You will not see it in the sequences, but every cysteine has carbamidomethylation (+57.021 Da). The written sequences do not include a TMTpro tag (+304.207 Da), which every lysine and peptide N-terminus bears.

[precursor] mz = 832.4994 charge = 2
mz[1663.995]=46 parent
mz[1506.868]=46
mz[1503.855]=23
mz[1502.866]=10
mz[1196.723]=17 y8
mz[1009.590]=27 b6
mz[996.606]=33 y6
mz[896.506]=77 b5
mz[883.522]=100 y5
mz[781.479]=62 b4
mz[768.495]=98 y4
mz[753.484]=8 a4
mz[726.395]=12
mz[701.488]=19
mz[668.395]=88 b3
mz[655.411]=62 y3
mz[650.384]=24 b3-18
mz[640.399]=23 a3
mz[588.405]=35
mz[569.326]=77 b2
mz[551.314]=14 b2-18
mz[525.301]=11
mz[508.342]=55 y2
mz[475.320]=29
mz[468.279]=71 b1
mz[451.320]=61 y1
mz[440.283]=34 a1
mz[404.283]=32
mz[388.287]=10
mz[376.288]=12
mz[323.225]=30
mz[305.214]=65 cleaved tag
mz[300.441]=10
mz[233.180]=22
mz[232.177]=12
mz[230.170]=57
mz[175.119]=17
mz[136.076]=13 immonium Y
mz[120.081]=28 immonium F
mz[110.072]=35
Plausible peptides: {"YTVIN[Deamidated]LFGK": "99%"}
Mods: deamidation on N5
Molecular formula: C67[13C]14H128N12[15N]4O20
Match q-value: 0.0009
Organism: Homo sapiens
Residues the ladder does not order: none

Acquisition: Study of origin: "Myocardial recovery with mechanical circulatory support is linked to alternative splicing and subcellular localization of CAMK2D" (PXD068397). The origin of the sample is Homo sapiens. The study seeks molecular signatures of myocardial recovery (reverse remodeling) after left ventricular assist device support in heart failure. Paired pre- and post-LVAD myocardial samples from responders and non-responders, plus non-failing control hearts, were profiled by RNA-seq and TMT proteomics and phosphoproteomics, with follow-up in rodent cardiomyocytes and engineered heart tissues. Cleaved with trypsin. Data were collected on Q Exactive HF-X. Fragment peaks have been charge-reduced to 1+ wherever their charge could be determined.